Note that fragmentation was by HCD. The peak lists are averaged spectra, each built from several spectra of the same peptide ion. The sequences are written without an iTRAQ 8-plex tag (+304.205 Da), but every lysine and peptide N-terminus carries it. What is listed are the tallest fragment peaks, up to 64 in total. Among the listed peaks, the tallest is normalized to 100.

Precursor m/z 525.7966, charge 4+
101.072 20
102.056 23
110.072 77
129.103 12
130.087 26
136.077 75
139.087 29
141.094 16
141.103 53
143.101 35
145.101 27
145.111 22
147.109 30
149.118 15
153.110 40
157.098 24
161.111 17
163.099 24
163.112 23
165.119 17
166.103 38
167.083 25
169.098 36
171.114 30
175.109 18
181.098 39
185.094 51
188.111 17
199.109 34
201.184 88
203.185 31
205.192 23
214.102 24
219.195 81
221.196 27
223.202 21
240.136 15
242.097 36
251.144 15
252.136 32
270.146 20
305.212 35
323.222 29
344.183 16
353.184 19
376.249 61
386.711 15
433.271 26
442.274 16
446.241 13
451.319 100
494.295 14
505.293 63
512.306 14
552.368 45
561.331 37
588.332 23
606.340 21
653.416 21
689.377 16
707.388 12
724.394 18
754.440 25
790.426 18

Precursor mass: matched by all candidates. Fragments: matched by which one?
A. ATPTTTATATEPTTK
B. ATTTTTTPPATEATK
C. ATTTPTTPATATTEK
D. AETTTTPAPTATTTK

The answer is D.

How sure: 0.99
Assignments: 102.056 Imm-E | 252.136 internal-TPA-H2O | 270.146 internal-TPA | 305.212 tag ion | 376.249 b1 | 451.319 y1 | 505.293 b2 | 512.306 y7²⁺ | 552.368 y2 | 588.332 b3-H2O | 606.340 b3 | 653.416 y3 | 689.377 b4-H2O | 707.388 b4 | 790.426 b5-H2O